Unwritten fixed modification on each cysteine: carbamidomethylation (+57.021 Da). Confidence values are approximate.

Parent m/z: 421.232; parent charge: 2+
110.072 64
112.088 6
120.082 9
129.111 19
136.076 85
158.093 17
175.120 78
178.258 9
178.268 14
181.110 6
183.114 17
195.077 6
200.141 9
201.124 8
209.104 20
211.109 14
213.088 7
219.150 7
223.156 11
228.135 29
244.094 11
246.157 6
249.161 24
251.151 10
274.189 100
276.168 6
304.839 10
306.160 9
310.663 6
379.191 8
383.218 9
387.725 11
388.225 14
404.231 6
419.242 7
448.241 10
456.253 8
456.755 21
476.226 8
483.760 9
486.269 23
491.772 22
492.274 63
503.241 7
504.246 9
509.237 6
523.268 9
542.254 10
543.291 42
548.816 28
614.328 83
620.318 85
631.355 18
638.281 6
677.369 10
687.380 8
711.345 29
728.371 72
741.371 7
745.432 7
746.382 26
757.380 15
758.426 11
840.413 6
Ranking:
- INAGPDVR, probability 0.99
Modifications: none
Molecular formula: C35H60N12O12
Explained intensity: 38%
Cleavages seen: 6 of 7
Protein match: Adenylate cyclase protein (cyaCe, Q2K042)
Protein's organism: Rhizobium etli
Residues the ladder does not order: P5-D6
Annotated peaks: y1 175.12, y2 274.19, y4 486.27, y5 543.29, y6 614.33, y7 728.37, b2 228.14, y1-NH3 158.09, y7-NH3 711.35, b2-NH3 211.11, a2 200.14, Imm-R-NH3 112.09

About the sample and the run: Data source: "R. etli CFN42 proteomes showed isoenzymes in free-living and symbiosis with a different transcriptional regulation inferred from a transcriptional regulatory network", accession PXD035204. Origin (species): Rhizobium etli CFN 42. Conditions of this sample: strain: CFN42; material: bacteroids from root nodules; setting: symbiosis with Phaseolus vulgaris; time: 18 days post-inoculation. The proteins were cleaved with trypsin. Acquisition details: instrument LTQ, fragmentation HCD.